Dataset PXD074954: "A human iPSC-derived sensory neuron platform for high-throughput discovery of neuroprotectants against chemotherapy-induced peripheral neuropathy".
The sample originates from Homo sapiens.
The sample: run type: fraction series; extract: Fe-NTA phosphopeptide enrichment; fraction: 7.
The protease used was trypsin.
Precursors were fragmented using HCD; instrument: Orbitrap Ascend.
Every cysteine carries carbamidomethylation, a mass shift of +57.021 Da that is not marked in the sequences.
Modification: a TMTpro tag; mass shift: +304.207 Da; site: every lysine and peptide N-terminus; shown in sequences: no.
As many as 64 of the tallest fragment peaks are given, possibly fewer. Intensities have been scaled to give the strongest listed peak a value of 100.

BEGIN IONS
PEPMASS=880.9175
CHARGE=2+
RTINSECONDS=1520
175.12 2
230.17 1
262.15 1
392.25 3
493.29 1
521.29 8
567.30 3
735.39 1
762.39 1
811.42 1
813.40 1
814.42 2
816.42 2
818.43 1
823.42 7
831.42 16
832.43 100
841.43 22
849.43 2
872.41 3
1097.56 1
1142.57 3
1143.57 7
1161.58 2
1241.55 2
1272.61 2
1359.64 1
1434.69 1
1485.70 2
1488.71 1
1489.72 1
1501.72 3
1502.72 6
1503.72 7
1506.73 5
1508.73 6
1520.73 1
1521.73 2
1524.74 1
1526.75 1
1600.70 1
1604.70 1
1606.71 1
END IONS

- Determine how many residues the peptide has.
  14 amino acid residues.

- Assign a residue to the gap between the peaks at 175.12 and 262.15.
  The residue mass of serine (S) is 87.03, which matches the gap of 87.03.

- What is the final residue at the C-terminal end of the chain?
  R = arginine.

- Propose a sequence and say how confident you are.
  SEPSGS[+79.9663]PPAPAHSR 0.99

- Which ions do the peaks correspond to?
  175.12	y1
262.15	y2
392.25	b1
493.29	a2
521.29	b2
567.30	y5
735.39	y7
762.39	b5
814.42	y8-H2O
831.42	b6-H3PO4
1142.57	y12-H3PO4